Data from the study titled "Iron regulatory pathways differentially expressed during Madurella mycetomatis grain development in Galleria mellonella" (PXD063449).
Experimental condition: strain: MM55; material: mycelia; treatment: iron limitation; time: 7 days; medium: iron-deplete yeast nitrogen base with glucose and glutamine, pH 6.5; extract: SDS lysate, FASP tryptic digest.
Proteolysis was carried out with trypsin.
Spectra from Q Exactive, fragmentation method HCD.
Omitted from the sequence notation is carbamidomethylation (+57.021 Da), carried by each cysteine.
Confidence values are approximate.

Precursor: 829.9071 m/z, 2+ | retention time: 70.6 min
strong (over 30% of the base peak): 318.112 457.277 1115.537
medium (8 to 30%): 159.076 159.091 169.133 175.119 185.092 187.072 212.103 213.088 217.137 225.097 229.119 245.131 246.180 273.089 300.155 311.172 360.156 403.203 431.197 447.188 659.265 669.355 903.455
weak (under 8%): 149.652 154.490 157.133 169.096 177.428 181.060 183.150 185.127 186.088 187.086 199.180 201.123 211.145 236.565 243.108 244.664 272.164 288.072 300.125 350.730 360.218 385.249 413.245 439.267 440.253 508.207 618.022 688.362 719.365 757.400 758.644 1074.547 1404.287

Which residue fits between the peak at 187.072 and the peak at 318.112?
The distance between the peaks is 131.040, which fits the residue mass of methionine (M), 131.040.

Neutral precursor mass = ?
The value is 1657.800 Da, the product of (m/z − 1.00728) and 2.

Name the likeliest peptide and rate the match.
- DAMIIPDFSPDPNVK (confident)

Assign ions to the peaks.
246.180  y2+
457.277  y4+
669.355  y6+
903.455  y8+
1115.537  y10+
187.072  b2+
318.112  b3+
431.197  b4+
439.267  y4-H2O+
440.253  y4-NH3+
159.076  a2+
403.203  a4+
183.150  internal-IP-CO
185.092  internal-SP
211.145  internal-IP
212.103  internal-PN
213.088  internal-PD
217.137  internal-MI-CO
245.131  internal-MI
311.172  internal-PNV
360.156  internal-PDF
447.188  internal-PDFS
659.265  internal-PDFSPD

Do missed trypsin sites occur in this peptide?
No missed cleavages.